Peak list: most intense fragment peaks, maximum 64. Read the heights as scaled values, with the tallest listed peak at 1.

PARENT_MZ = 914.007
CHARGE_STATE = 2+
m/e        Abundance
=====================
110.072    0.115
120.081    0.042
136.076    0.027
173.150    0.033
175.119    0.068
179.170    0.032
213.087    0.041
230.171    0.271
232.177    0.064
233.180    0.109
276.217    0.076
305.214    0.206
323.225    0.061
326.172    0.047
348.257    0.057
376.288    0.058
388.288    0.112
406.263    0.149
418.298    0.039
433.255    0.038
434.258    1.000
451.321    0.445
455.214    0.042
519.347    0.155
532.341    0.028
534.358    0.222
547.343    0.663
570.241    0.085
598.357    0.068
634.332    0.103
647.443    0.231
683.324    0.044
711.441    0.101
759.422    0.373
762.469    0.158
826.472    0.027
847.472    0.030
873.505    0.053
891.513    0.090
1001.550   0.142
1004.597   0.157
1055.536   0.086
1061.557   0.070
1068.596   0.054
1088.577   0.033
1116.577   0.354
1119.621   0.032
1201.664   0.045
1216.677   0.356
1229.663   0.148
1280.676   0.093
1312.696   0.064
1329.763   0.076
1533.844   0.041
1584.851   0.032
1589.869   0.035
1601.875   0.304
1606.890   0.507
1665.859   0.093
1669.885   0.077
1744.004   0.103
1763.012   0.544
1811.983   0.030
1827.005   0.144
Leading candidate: [TMTpro]-ELPDLEDLM[Oxidation]K[TMTpro]
P(correct): 99%
Modified residues: a TMTpro tag on the N-terminus, oxidation on M9 and a TMTpro tag on K10; Formula: C68[13C]14H137N13[15N]4O26S; Theoretical neutral mass: 1825.9992 Da; Intensity explained: 64%; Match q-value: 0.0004; Protein match: Glyoxalase domain-containing protein 4 (GLOD4, Q9HC38); Location: 225-234; Neutral mass: 1825.999 Da; Order not shown by the fragments: P3-D4, L5-E6
Labelled peaks:
- b1+, 434.258
- b2+, 547.343
- y1+, 451.321
- b4+, 759.422
- y8-CH4SO+, 1216.677
- b7+, 1116.577
- y3-CH4SO+, 647.443
- y2-CH4SO+, 534.358
- cleaved tag, 305.214
- y4-CH4SO+, 762.469
- y6-CH4SO+, 1004.597
- a2+, 519.347
- a1+, 406.263
- b8+, 1229.663
- p+, 1827.005
- b6+, 1001.550
- y3+, 711.441
- y8+, 1280.676
- y5-CH4SO+, 891.513
- internal PDLED, 570.241
- y9-CH4SO+, 1329.763
- y2+, 598.357
- b9-CH4SO+, 1312.696
- y6+, 1068.596
- internal LPD, 326.172
- a8+, 1201.664
- internal PDLEDL, 683.324
- internal PDLE, 455.214
- internal PD, 213.087
- a7+, 1088.577
- y7-CH4SO+, 1119.621
- y4+, 826.472

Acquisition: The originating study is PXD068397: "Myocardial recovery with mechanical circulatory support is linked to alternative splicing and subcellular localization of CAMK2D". Sampled organism(s): Homo sapiens. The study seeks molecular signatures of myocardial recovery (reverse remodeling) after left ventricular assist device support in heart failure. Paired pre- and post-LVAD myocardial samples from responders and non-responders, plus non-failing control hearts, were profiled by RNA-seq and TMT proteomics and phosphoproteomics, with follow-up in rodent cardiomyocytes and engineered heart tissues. Protein digestion was performed with trypsin. The spectra were recorded on Q Exactive HF-X. Peaks come from MaxQuant's processed lists, in which most multiply charged fragments are given as 1+.